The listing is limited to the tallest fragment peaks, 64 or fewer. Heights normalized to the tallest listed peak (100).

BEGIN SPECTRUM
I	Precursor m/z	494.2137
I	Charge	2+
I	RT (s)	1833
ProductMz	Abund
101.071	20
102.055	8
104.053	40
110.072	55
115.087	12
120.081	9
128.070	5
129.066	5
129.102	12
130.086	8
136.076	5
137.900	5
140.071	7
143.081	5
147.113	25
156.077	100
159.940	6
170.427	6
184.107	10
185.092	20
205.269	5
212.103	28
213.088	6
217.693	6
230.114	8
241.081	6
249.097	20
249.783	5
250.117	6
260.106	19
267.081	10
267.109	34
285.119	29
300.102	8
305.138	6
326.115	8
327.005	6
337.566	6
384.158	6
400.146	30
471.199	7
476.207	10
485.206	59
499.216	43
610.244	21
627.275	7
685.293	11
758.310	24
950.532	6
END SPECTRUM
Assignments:
m/z 156.077: y1
m/z 485.206: prec-H2O++
m/z 110.072: imm. H
m/z 499.216: y4
m/z 104.053: imm. M
m/z 267.109: y2-H2O
m/z 400.146: y3
m/z 285.119: y2
m/z 212.103: b2-H2O
m/z 758.310: y6
m/z 610.244: y5-NH3
m/z 101.071: a1
m/z 260.106: internal MQ
m/z 685.293: b6-H2O
m/z 230.114: b2
m/z 102.055: imm. E
m/z 627.275: y5
m/z 471.199: b4-H2O
m/z 305.138: y5-H2O++
m/z 213.088: b2-NH3
Peptide call: QTMQVDEH
Est. probability: 0.99
Elemental formula: C39H62N12O16S | Monoisotopic mass: 986.4127 Da | Precursor error: +0.1 ppm | Cleavages seen: 6 of 7 | Protein: 3-ketoacyl-CoA thiolase, mitochondrial (ACAA2, P42765) | Protein's organism: Homo sapiens | Measured neutral mass: 986.413 Da

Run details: Source species: Homo sapiens. Conditions of this sample: material: colorectal tissue, microdissected cells (FFPE); clinical group: adenoma. Peptide fragmentation: HCD.